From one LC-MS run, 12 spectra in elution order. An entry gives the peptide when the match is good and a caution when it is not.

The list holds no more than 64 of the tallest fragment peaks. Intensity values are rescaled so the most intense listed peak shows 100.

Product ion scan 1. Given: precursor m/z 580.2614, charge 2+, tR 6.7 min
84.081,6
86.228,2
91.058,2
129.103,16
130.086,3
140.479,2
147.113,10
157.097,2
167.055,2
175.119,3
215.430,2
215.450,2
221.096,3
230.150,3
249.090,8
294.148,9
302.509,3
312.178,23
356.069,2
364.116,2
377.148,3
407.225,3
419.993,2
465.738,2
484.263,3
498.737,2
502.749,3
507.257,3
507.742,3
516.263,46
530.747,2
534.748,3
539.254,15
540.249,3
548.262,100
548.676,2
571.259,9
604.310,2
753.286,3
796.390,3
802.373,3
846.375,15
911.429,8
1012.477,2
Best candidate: M(+15.99)TDKNM(+31.99)LMK (prob. 0.25) or M(+15.99)TDKNMLM(+31.99)K (prob. 0.10)
Too few site-determining ions to place the modification firmly.
Ion assignments (top candidate):
84.081,6 imm(K-NH3)
86.228,2 n/a
91.058,2 n/a
129.103,16 y1-H2O
130.086,3 y1-NH3
140.479,2 n/a
147.113,10 y1
157.097,2 n/a
167.055,2 n/a
175.119,3 n/a
215.430,2 n/a
215.450,2 n/a
221.096,3 a2
230.150,3 n/a
249.090,8 b2
294.148,9 n/a
302.509,3 n/a
312.178,23 n/a
356.069,2 n/a
364.116,2 b3
377.148,3 n/a
407.225,3 n/a
419.993,2 n/a
465.738,2 n/a
484.263,3 n/a
498.737,2 n/a
502.749,3 n/a
507.257,3 n/a
507.742,3 n/a
516.263,46 n/a
530.747,2 n/a
534.748,3 n/a
539.254,15 n/a
540.249,3 n/a
548.262,100 precursor-CH4SO++
548.676,2 n/a
571.259,9 precursor-H2O++
604.310,2 n/a
753.286,3 n/a
796.390,3 n/a
802.373,3 n/a
846.375,15 n/a
911.429,8 y7
1012.477,2 y8

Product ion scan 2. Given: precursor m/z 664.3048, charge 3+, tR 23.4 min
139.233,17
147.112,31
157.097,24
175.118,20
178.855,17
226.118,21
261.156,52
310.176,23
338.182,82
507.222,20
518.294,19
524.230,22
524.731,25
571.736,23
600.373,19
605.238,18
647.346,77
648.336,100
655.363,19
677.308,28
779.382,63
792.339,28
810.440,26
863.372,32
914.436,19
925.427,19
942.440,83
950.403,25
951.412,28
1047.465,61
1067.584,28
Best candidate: GVVSNHGQYPSADTADQDK with an M+2 precursor (prob. 0.90)
From protein: Amidase domain-containing protein (100117731, A0A7M7TC23)
Ion assignments:
139.233,17 n/a
147.112,31 y1
157.097,24 b2
175.118,20 n/a
178.855,17 n/a
226.118,21 n/a
261.156,52 n/a
310.176,23 n/a
338.182,82 n/a
507.222,20 n/a
518.294,19 n/a
524.230,22 y10++
524.731,25 y10++ isotope
571.736,23 n/a
600.373,19 n/a
605.238,18 n/a
647.346,77 n/a
648.336,100 n/a
655.363,19 n/a
677.308,28 y6
779.382,63 b8
792.339,28 y7
810.440,26 n/a
863.372,32 y8
914.436,19 n/a
925.427,19 b9-NH3
942.440,83 b9
950.403,25 y9
951.412,28 y9 isotope
1047.465,61 y10
1067.584,28 n/a

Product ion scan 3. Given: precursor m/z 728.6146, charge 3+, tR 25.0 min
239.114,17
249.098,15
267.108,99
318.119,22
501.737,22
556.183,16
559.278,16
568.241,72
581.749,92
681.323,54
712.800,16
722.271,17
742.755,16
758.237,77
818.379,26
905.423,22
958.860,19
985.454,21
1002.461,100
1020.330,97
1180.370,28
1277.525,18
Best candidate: HEC(+57.02)ESDFDC(+57.02)PSHLSC(+57.02)SSK with an M+2 precursor (prob. 0.99)
Ion assignments:
239.114,17 a2
249.098,15 b2-H2O
267.108,99 b2
318.119,22 n/a
501.737,22 y9++
556.183,16 b4
559.278,16 n/a
568.241,72 y5
581.749,92 y10++
681.323,54 y6
712.800,16 y12++
722.271,17 precursor-NH3+++
742.755,16 n/a
758.237,77 b6
818.379,26 y7
905.423,22 y8
958.860,19 n/a
985.454,21 y9-NH3
1002.461,100 y9
1020.330,97 b8
1180.370,28 b9
1277.525,18 y11

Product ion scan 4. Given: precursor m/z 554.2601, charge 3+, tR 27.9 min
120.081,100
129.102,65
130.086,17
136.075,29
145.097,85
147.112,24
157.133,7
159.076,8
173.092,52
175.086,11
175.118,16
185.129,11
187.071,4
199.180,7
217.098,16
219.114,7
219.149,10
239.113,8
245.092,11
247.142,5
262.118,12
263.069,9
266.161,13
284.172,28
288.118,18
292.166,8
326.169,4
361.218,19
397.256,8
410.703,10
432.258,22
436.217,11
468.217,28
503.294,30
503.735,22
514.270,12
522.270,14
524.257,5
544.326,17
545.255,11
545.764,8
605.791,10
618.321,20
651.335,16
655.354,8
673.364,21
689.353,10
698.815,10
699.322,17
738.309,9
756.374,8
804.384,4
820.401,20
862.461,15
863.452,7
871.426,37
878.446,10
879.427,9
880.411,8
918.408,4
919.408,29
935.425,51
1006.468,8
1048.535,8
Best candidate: FNGEYKDDADAASVR with an M+3 precursor (prob. 0.99)
From protein: Ig-like domain-containing protein (A0A7M7GIZ4)
Ion assignments:
120.081,100 imm(F)
129.102,65 n/a
130.086,17 n/a
136.075,29 imm(Y)
145.097,85 n/a
147.112,24 n/a
157.133,7 n/a
159.076,8 n/a
173.092,52 n/a
175.086,11 n/a
175.118,16 y1
185.129,11 n/a
187.071,4 n/a
199.180,7 n/a
217.098,16 n/a
219.114,7 n/a
219.149,10 n/a
239.113,8 n/a
245.092,11 b2-NH3
247.142,5 n/a
262.118,12 b2
263.069,9 n/a
266.161,13 n/a
284.172,28 n/a
288.118,18 n/a
292.166,8 n/a
326.169,4 n/a
361.218,19 y3
397.256,8 n/a
410.703,10 n/a
432.258,22 y4
436.217,11 n/a
468.217,28 n/a
503.294,30 y5
503.735,22 n/a
514.270,12 n/a
522.270,14 n/a
524.257,5 y10++
544.326,17 n/a
545.255,11 n/a
545.764,8 n/a
605.791,10 y11++
618.321,20 y6
651.335,16 n/a
655.354,8 n/a
673.364,21 n/a
689.353,10 y7
698.815,10 y13++
699.322,17 y13++ isotope
738.309,9 n/a
756.374,8 n/a
804.384,4 y8
820.401,20 n/a
862.461,15 n/a
863.452,7 n/a
871.426,37 n/a
878.446,10 n/a
879.427,9 n/a
880.411,8 n/a
918.408,4 n/a
919.408,29 y9
935.425,51 n/a
1006.468,8 n/a
1048.535,8 n/a

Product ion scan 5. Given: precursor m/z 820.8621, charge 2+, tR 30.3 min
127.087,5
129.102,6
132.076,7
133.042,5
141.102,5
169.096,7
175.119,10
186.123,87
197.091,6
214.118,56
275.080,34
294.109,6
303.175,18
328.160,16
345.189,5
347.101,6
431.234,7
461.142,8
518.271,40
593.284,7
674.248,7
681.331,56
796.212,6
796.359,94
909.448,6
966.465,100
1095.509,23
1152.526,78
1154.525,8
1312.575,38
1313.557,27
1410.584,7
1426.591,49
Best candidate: NVNC(+57.02)GEGIDYSQQR with an M+1 precursor (prob. 0.99)
From protein: Uncharacterized protein (103315511, A0A7M7H7Z3)
Ion assignments:
127.087,5 n/a
129.102,6 n/a
132.076,7 n/a
133.042,5 imm(C(cam))
141.102,5 n/a
169.096,7 n/a
175.119,10 y1
186.123,87 a2
197.091,6 b2-NH3
214.118,56 b2
275.080,34 internal NC(+57.02)
294.109,6 n/a
303.175,18 y2
328.160,16 b3
345.189,5 n/a
347.101,6 internal C(+57.02)GE
431.234,7 y3
461.142,8 internal NC(+57.02)GE
518.271,40 y4
593.284,7 n/a
674.248,7 b6
681.331,56 y5
796.212,6 n/a
796.359,94 y6
909.448,6 y7
966.465,100 y8
1095.509,23 y9
1152.526,78 y10
1154.525,8 n/a
1312.575,38 y11
1313.557,27 n/a
1410.584,7 n/a
1426.591,49 y12

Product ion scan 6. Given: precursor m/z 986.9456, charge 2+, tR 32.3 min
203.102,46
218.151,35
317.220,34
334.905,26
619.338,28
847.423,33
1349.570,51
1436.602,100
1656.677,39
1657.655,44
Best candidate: TTIGYSDEEENNSSQVAK with an M+1 precursor (prob. 0.90)
Ion assignments:
203.102,46 b2
218.151,35 y2
317.220,34 y3
334.905,26 n/a
619.338,28 y6
847.423,33 y8
1349.570,51 y12
1436.602,100 y13
1656.677,39 y15
1657.655,44 n/a

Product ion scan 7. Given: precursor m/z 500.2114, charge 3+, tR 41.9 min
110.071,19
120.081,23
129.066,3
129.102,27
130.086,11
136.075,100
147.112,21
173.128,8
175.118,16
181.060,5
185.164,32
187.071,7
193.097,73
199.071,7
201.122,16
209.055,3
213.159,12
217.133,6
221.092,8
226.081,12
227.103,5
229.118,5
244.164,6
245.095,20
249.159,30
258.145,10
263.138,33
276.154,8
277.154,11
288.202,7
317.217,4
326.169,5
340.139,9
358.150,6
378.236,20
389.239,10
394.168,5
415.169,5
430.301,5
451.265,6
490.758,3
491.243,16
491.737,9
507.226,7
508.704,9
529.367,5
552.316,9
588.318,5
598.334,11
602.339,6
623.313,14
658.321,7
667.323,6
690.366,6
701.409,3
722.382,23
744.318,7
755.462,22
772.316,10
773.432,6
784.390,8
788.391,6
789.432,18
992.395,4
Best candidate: unknown

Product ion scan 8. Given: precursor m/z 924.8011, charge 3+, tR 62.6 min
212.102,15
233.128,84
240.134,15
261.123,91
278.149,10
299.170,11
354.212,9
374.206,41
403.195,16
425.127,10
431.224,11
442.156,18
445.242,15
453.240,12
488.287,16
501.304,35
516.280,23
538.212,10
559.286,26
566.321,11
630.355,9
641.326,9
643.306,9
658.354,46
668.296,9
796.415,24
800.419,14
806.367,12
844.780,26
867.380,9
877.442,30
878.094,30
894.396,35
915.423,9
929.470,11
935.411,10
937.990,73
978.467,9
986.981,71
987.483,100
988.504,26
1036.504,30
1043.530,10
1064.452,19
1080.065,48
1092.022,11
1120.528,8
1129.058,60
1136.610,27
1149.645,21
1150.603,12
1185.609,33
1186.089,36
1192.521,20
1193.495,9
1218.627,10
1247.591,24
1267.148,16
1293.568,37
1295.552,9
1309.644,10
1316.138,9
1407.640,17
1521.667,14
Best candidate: AAPYLGQVPNLQIC(+57.02)PQKPES(+79.97)PKEK (prob. 0.90)
From protein: Elongation factor 1-delta (100117276, A0A7M7LIX1)
Ion assignments:
212.102,15 internal PN
233.128,84 internal PY-CO
240.134,15 b3
261.123,91 internal PY
278.149,10 n/a
299.170,11 internal LGQ
354.212,9 internal PQK
374.206,41 internal PYL
403.195,16 b4
425.127,10 n/a
431.224,11 n/a
442.156,18 n/a
445.242,15 internal APYL
453.240,12 n/a
488.287,16 a5
501.304,35 y4
516.280,23 b5
538.212,10 n/a
559.286,26 internal PYLGQ
566.321,11 n/a
630.355,9 n/a
641.326,9 n/a
643.306,9 n/a
658.354,46 internal PYLGQV
668.296,9 y5
796.415,24 y7-H3PO4
800.419,14 b8
806.367,12 n/a
844.780,26 n/a
867.380,9 n/a
877.442,30 y22+++
878.094,30 n/a
894.396,35 y7
915.423,9 n/a
929.470,11 n/a
935.411,10 n/a
937.990,73 y16-H3PO4++
978.467,9 y16-NH3++
986.981,71 y16++
987.483,100 y16++ isotope
988.504,26 n/a
1036.504,30 y17++
1043.530,10 n/a
1064.452,19 n/a
1080.065,48 y19-H3PO4++
1092.022,11 y18-NH3++
1120.528,8 y19-NH3++
1129.058,60 y19++
1136.610,27 y20-H3PO4++
1149.645,21 y10-H3PO4
1150.603,12 n/a
1185.609,33 y20++
1186.089,36 n/a
1192.521,20 n/a
1193.495,9 n/a
1218.627,10 n/a
1247.591,24 y10
1267.148,16 y21++
1293.568,37 n/a
1295.552,9 n/a
1309.644,10 y11-H3PO4
1316.138,9 n/a
1407.640,17 y11
1521.667,14 n/a

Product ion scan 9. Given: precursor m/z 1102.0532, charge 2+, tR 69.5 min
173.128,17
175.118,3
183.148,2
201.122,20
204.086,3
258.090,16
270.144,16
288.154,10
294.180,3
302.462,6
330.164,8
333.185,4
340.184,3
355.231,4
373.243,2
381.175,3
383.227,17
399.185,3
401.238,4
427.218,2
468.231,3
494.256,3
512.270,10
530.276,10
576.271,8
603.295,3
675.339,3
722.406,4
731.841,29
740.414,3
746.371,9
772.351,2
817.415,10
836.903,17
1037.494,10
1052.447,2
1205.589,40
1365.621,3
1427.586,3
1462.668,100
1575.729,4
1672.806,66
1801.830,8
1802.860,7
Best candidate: TVSIEPLPC(+57.02)PAGYAAVNESAR with an M+1 precursor (prob. 0.99)
From protein: Uncharacterized protein (A0A7M7LJE6)
Ion assignments:
173.128,17 a2
175.118,3 y1
183.148,2 n/a
201.122,20 b2
204.086,3 n/a
258.090,16 internal PC(+57.02)
270.144,16 b3-H2O
288.154,10 b3
294.180,3 n/a
302.462,6 n/a
330.164,8 internal SIE
333.185,4 y3
340.184,3 internal IEP
355.231,4 n/a
373.243,2 a4
381.175,3 n/a
383.227,17 b4-H2O
399.185,3 n/a
401.238,4 b4
427.218,2 internal SIEP
468.231,3 n/a
494.256,3 n/a
512.270,10 b5-H2O
530.276,10 b5
576.271,8 y5
603.295,3 y12++
675.339,3 y6
722.406,4 b7-H2O
731.841,29 y14++
740.414,3 b7
746.371,9 y7
772.351,2 n/a
817.415,10 y8
836.903,17 y16++
1037.494,10 y10
1052.447,2 n/a
1205.589,40 y12
1365.621,3 y13
1427.586,3 n/a
1462.668,100 y14
1575.729,4 y15
1672.806,66 y16
1801.830,8 y17
1802.860,7 n/a

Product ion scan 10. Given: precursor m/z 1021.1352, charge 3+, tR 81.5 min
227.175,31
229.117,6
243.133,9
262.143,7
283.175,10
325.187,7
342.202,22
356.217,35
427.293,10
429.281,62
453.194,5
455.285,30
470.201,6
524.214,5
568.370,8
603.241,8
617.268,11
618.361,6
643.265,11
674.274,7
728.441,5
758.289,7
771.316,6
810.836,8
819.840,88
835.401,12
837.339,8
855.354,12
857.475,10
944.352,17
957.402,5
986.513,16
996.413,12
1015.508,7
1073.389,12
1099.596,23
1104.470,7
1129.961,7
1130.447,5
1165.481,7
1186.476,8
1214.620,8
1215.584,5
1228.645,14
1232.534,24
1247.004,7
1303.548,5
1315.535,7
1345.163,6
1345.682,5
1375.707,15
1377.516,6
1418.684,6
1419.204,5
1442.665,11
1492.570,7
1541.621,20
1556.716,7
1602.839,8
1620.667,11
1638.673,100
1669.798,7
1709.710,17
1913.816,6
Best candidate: ILEVLYATEDGFAPPEEIEGEDHEDDK with an M+1 precursor (prob. 0.99)
From protein: Microtubule-associated protein RP/EB family member 1 (100116194, A0A7M7HB47)
Ion assignments:
227.175,31 b2
229.117,6 internal EV
243.133,9 internal LE
262.143,7 y2
283.175,10 n/a
325.187,7 n/a
342.202,22 internal LEV
356.217,35 b3
427.293,10 a4
429.281,62 n/a
453.194,5 internal PPEE
455.285,30 b4
470.201,6 n/a
524.214,5 n/a
568.370,8 b5
603.241,8 n/a
617.268,11 n/a
618.361,6 n/a
643.265,11 y5
674.274,7 n/a
728.441,5 n/a
758.289,7 y6
771.316,6 y13++
810.836,8 y14-H2O++
819.840,88 y14++
835.401,12 n/a
837.339,8 n/a
855.354,12 y15++
857.475,10 n/a
944.352,17 y8
957.402,5 y17++
986.513,16 n/a
996.413,12 n/a
1015.508,7 n/a
1073.389,12 y9
1099.596,23 n/a
1104.470,7 n/a
1129.961,7 y20++
1130.447,5 n/a
1165.481,7 y21++
1186.476,8 y10
1214.620,8 n/a
1215.584,5 n/a
1228.645,14 n/a
1232.534,24 n/a
1247.004,7 y22++
1303.548,5 y23++
1315.535,7 y11
1345.163,6 n/a
1345.682,5 n/a
1375.707,15 n/a
1377.516,6 n/a
1418.684,6 n/a
1419.204,5 n/a
1442.665,11 n/a
1492.570,7 n/a
1541.621,20 y13
1556.716,7 n/a
1602.839,8 n/a
1620.667,11 y14-H2O
1638.673,100 y14
1669.798,7 n/a
1709.710,17 y15
1913.816,6 y17

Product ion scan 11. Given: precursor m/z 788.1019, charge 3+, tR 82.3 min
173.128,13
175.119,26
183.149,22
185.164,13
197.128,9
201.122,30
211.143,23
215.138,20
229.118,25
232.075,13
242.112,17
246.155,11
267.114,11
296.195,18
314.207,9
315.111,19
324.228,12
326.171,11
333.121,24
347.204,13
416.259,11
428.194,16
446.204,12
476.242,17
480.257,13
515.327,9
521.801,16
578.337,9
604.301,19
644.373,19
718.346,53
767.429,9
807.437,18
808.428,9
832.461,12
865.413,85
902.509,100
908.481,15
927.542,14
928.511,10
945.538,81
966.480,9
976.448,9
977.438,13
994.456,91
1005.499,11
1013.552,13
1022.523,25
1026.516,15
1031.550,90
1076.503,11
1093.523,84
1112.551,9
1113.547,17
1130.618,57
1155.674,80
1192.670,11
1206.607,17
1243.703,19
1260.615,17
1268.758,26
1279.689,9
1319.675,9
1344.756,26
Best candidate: KFIQVESLPLIVEFNQETAR with an M+1 precursor (prob. 0.99)
From protein: Protein disulfide-isomerase (100121753, A0A7M7G6G1)
Ion assignments:
173.128,13 internal SL-CO
175.119,26 y1
183.149,22 internal LP-CO
185.164,13 n/a
197.128,9 n/a
201.122,30 internal SL
211.143,23 internal LP
215.138,20 n/a
229.118,25 internal VE
232.075,13 n/a
242.112,17 n/a
246.155,11 y2
267.114,11 n/a
296.195,18 n/a
314.207,9 n/a
315.111,19 n/a
324.228,12 internal LPL
326.171,11 n/a
333.121,24 n/a
347.204,13 y3
416.259,11 n/a
428.194,16 n/a
446.204,12 n/a
476.242,17 y4
480.257,13 n/a
515.327,9 n/a
521.801,16 b9++
578.337,9 b10++
604.301,19 y5
644.373,19 n/a
718.346,53 y6
767.429,9 n/a
807.437,18 n/a
808.428,9 n/a
832.461,12 b7
865.413,85 y7
902.509,100 n/a
908.481,15 n/a
927.542,14 n/a
928.511,10 b8-NH3
945.538,81 b8
966.480,9 n/a
976.448,9 y8-H2O
977.438,13 y8-NH3
994.456,91 y8
1005.499,11 n/a
1013.552,13 n/a
1022.523,25 n/a
1026.516,15 n/a
1031.550,90 n/a
1076.503,11 y9-NH3
1093.523,84 y9
1112.551,9 n/a
1113.547,17 n/a
1130.618,57 n/a
1155.674,80 b10
1192.670,11 n/a
1206.607,17 y10
1243.703,19 n/a
1260.615,17 n/a
1268.758,26 b11
1279.689,9 n/a
1319.675,9 n/a
1344.756,26 n/a

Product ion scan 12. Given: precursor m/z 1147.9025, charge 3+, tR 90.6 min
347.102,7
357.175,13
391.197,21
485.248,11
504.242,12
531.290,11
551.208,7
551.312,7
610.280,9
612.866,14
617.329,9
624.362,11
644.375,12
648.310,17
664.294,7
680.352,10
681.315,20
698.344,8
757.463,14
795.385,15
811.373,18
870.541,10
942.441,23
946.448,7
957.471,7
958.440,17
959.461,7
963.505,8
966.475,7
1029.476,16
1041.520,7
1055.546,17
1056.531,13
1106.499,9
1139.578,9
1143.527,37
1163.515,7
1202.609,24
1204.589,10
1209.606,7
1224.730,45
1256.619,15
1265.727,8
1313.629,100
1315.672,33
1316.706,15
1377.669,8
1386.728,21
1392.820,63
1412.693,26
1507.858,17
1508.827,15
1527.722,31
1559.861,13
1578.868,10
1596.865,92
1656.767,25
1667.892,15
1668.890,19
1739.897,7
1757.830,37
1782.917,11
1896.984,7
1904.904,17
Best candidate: DIQFLDDC(+57.02)VGPAVEAAC(+57.02)ADPAPGSIILLENLR with an M+2 precursor (prob. 0.90)
From protein: Phosphoglycerate kinase (A0A7M7LML8)
Ion assignments:
347.102,7 internal C(+57.02)AD
357.175,13 b3
391.197,21 n/a
485.248,11 n/a
504.242,12 b4
531.290,11 y4
551.208,7 n/a
551.312,7 n/a
610.280,9 n/a
612.866,14 y11++
617.329,9 b5
624.362,11 n/a
644.375,12 y5
648.310,17 n/a
664.294,7 n/a
680.352,10 n/a
681.315,20 n/a
698.344,8 n/a
757.463,14 y6
795.385,15 n/a
811.373,18 n/a
870.541,10 y7
942.441,23 n/a
946.448,7 n/a
957.471,7 n/a
958.440,17 n/a
959.461,7 n/a
963.505,8 n/a
966.475,7 n/a
1029.476,16 n/a
1041.520,7 n/a
1055.546,17 n/a
1056.531,13 n/a
1106.499,9 b9
1139.578,9 n/a
1143.527,37 n/a
1163.515,7 b10
1202.609,24 n/a
1204.589,10 n/a
1209.606,7 n/a
1224.730,45 y11
1256.619,15 n/a
1265.727,8 n/a
1313.629,100 n/a
1315.672,33 n/a
1316.706,15 n/a
1377.669,8 n/a
1386.728,21 n/a
1392.820,63 y13
1412.693,26 n/a
1507.858,17 y14
1508.827,15 n/a
1527.722,31 n/a
1559.861,13 n/a
1578.868,10 y15
1596.865,92 n/a
1656.767,25 n/a
1667.892,15 n/a
1668.890,19 n/a
1739.897,7 n/a
1757.830,37 n/a
1782.917,11 n/a
1896.984,7 n/a
1904.904,17 n/a

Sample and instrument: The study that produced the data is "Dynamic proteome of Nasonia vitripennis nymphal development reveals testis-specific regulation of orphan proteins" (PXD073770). The sample comes from Nasonia vitripennis. Peptides were generated by digestion with trypsin. Instrument = Q Exactive HF.